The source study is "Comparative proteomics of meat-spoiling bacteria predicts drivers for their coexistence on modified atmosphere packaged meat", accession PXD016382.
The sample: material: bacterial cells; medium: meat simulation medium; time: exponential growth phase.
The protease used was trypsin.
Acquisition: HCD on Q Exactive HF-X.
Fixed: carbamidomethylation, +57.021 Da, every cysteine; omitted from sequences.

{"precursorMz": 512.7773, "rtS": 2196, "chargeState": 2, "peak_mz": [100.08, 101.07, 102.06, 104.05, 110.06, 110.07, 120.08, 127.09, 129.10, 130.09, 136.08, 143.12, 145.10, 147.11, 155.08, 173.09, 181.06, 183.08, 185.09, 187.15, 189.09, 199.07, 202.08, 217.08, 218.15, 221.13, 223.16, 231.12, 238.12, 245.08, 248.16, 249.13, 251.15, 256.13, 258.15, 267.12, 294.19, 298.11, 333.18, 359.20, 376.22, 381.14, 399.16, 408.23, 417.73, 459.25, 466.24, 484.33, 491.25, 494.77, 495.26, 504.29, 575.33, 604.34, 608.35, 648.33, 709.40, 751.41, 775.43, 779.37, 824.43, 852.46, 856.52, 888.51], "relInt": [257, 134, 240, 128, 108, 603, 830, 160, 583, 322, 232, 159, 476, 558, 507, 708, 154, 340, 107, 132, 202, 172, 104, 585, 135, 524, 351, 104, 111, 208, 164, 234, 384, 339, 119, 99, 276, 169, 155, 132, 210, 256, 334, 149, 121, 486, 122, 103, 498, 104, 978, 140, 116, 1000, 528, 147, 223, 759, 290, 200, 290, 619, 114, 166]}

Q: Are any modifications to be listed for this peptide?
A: No, nothing to report.

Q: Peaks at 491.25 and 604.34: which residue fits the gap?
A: The spacing comes out at 113.09. That corresponds to leucine or isoleucine (L/I), residue mass 113.08.

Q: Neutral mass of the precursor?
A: 1023.540 Da. Working: subtract the proton mass 1.00728 from the m/z, then multiply by 2.

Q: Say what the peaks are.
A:
101.07,Imm-Q
120.08,Imm-F
129.10,y1-H2O+
130.09,y1-NH3+
145.10,a2+
147.11,y1+
155.08,b2-H2O+
173.09,b2+
248.16,y2+
256.13,b3-H2O+
359.20,y3-NH3+
376.22,y3+
417.73,y7-H2O++
491.25,y4+
604.34,y5+
751.41,y6+
852.46,y7+

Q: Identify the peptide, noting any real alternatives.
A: ATTFLDQTK
Conf.: almost certain, 99%
Other candidates: n/a
Likely also present: EADTLSNFK (2+, m/z 512.76): y2+ 294.19, y3+ 408.23, y4+ 495.26, y5+ 608.35, y6+ 709.40, y7+ 824.43